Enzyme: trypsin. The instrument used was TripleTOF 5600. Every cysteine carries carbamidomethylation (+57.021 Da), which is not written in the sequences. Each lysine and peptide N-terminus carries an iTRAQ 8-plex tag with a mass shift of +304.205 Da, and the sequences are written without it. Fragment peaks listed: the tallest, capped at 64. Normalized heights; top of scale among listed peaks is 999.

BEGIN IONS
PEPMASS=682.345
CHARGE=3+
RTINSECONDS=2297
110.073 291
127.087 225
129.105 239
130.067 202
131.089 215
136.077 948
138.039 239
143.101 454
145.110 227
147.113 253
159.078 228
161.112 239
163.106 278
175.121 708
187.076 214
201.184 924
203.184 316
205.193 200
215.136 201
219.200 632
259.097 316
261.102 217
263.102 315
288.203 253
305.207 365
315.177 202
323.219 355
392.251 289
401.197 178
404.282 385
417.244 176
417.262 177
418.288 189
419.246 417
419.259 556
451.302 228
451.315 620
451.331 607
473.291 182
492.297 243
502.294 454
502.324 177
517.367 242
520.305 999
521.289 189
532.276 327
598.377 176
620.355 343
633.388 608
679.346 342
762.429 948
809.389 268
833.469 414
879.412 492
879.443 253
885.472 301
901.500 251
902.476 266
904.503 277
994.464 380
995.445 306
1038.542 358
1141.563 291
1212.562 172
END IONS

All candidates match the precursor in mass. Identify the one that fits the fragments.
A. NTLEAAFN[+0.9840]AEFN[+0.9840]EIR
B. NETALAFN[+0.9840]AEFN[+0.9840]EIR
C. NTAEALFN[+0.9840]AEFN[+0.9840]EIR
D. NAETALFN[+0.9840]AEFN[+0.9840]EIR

A, that is, NTLEAAFN[+0.9840]AEFN[+0.9840]EIR. The b and y ion matches total 14 for A, 11 for B, 10 for C and 9 for D.

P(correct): 98%
Annotation:
- 175.121: y1
- 288.203: y2
- 417.244: y3
- 419.259: b1
- 502.294: b2-18
- 520.305: b2
- 532.276: y4
- 633.388: b3
- 679.346: y5
- 762.429: b4
- 833.469: b5
- 879.412: y7
- 904.503: b6
- 994.464: y8
- 1212.562: y10